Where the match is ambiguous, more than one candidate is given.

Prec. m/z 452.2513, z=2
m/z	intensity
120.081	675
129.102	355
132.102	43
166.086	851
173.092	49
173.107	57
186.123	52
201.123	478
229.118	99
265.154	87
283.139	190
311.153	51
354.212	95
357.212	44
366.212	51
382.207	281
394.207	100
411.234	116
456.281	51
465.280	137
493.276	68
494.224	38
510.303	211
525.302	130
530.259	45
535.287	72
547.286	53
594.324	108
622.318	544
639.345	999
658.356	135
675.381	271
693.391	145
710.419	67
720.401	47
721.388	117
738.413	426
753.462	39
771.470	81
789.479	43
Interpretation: DLKPANVF (0.50) or DIKPANVF (0.50)
The I/L forms fit the peaks equally well.
Neutral mass: 902.488 Da
Ion assignments (first sequence):
120.081	675	imm(F)
129.102	355	?
132.102	43	?
166.086	851	y1
173.092	49	?
173.107	57	?
186.123	52	?
201.123	478	a2
229.118	99	b2
265.154	87	y2
283.139	190	int. PAN
311.153	51	?
354.212	95	?
357.212	44	b3
366.212	51	?
382.207	281	int. PANV
394.207	100	?
411.234	116	int. KPAN
456.281	51	?
465.280	137	?
493.276	68	?
494.224	38	?
510.303	211	?
525.302	130	b5
530.259	45	y5-NH3
535.287	72	?
547.286	53	y5
594.324	108	?
622.318	544	b6-NH3
639.345	999	b6
658.356	135	y6-NH3
675.381	271	y6
693.391	145	?
710.419	67	a7
720.401	47	b7-H2O
721.388	117	b7-NH3
738.413	426	b7
753.462	39	?
771.470	81	?
789.479	43	?

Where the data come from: Species sampled: Homo sapiens. Conditions of this sample: strain: C8166; material: T cell line cells; treatment: uninfected; extract: HLA class I-bound peptides (W6/32 immunoprecipitation). Keep in mind that nobody digested this sample with a protease before measuring it. MS/MS acquired on Orbitrap Fusion Lumos.